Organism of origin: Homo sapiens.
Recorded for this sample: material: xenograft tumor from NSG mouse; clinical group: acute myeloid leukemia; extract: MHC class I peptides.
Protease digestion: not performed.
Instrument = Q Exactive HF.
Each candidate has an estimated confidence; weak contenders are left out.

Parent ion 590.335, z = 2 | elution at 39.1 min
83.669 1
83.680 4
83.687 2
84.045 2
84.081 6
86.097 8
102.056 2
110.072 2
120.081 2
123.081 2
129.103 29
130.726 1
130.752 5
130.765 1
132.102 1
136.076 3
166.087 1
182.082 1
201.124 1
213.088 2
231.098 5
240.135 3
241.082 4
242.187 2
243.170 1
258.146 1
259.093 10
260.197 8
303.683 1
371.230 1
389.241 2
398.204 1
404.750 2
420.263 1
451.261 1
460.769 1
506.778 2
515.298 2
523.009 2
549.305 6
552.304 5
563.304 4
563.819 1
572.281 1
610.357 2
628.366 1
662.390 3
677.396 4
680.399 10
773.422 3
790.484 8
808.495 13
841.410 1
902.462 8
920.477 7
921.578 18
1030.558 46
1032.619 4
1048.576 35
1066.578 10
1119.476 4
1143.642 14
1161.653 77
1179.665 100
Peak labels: 132.102 -> y1, 260.197 -> y2, 389.241 -> y3, 552.304 -> y4, 680.399 -> y5, 808.495 -> y6, 404.750 -> y6++, 921.578 -> y7, 259.093 -> b2, 628.366 -> b5, 920.477 -> b7, 1048.576 -> b8, 242.187 -> y2-H2O, 243.170 -> y2-NH3, 371.230 -> y3-H2O, 662.390 -> y5-H2O, 790.484 -> y6-H2O, 1032.619 -> y8-H2O, 241.082 -> b2-H2O, 610.357 -> b5-H2O, 773.422 -> b6-H2O, 902.462 -> b7-H2O, 1030.558 -> b8-H2O, 102.056 -> a1, 231.098 -> a2, 1179.665 -> precursor, 240.135 -> EK-H2O internal, 258.146 -> EK internal, 420.263 -> KKY internal, 549.305 -> KKYE internal, 84.045 -> Imm-E-H2O, 84.081 -> Imm-K-NH3, 86.097 -> Imm-L/I, 136.076 -> Imm-Y
Sequences that fit:
* EEIKKYEKL, probability 99%
Modifications: none
Molecular formula: C54H90N12O17
Bond coverage: 7 of 8
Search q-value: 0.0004
Protein match: Beta-adrenergic receptor kinase 1 (GRK2, P25098)
Species: Homo sapiens
Precursor neutral mass: 1178.655 Da
Residues whose order the peaks leave open: none